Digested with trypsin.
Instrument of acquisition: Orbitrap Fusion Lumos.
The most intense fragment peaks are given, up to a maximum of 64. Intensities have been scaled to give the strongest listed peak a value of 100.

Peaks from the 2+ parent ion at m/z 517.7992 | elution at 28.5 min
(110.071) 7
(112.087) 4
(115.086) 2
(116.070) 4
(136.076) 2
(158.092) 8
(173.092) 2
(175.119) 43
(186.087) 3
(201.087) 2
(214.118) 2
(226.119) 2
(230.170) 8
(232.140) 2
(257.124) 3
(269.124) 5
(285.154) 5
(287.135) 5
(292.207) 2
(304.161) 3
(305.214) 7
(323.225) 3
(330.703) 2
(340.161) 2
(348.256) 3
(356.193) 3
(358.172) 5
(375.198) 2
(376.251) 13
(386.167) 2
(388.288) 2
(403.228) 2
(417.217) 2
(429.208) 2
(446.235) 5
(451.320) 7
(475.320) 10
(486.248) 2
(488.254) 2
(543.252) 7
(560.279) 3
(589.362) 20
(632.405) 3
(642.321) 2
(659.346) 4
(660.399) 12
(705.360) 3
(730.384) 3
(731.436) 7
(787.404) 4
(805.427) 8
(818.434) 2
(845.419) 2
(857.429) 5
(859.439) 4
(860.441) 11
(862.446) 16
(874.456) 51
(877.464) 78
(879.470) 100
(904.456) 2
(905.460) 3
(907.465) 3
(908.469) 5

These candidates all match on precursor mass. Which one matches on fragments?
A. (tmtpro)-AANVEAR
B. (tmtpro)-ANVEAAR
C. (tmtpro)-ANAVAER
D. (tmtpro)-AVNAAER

Select D ((tmtpro)-AVNAAER).

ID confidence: high, 99%
Marked peaks:
- 175.119: y1
- 589.362: b3
- 376.251: b1
- 660.399: b4
- 475.320: b2
- 158.092: y1-NH3
- 305.214: whole tag
- 731.436: b5
- 543.252: y5-NH3
- 287.135: y2-NH3
- 285.154: internal-VNA
- 358.172: y3-NH3
- 446.235: y4
- 659.346: y6
- 112.087: immonium R-NH3
- 348.256: a1
- 560.279: y5
- 632.405: a4
- 356.193: internal-VNAA
- 304.161: y2
- 257.124: internal-NAA
- 375.198: y3
- 642.321: y6-NH3
- 386.167: internal-NAAE
- 429.208: y4-NH3